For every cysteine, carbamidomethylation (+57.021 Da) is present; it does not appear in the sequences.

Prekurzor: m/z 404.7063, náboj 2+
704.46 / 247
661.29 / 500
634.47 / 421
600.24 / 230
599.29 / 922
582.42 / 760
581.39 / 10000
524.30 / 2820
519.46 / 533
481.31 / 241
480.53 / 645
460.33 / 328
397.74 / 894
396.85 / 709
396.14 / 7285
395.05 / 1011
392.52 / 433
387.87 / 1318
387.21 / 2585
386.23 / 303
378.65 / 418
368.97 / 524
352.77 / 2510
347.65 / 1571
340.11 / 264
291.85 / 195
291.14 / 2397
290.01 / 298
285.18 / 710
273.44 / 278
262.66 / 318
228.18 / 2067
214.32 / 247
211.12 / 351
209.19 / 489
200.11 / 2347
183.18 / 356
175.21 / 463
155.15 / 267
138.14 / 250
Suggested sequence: NLGPHDR
Confidence: 98%
Modifications: none
Molecular formula: C33H53N13O11
Mass error: -0.9 ppm
Explained intensity: 65%
Bond coverage: 5 of 6
Precursor neutral mass: 807.398 Da
Interpreted peaks: 175.21 is y1+; 200.11 is a2+; 211.12 is b2-NH3+; 228.18 is b2+; 285.18 is b3+; 291.14 is y5++; 347.65 is y6++; 396.14 is prec-H2O++; 519.46 is b5+; 524.30 is y4+; 581.39 is y5+; 582.42 is y5+ isotope; 634.47 is b6+

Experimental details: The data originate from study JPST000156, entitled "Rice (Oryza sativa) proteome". Species sampled: Oryza sativa. Tryptic digests of cultured rice cell proteins, optionally fractionated by SCX or IEF; nanoLC-MS/MS on an LTQ Orbitrap hybrid ion trap-orbitrap. Sample conditions: material: undifferentiated cultured cells; extract: tryptic digest. Protein cleavage by trypsin. Run on LTQ Orbitrap. Fragments were measured at unit resolution, so match them within 0.5 m/z.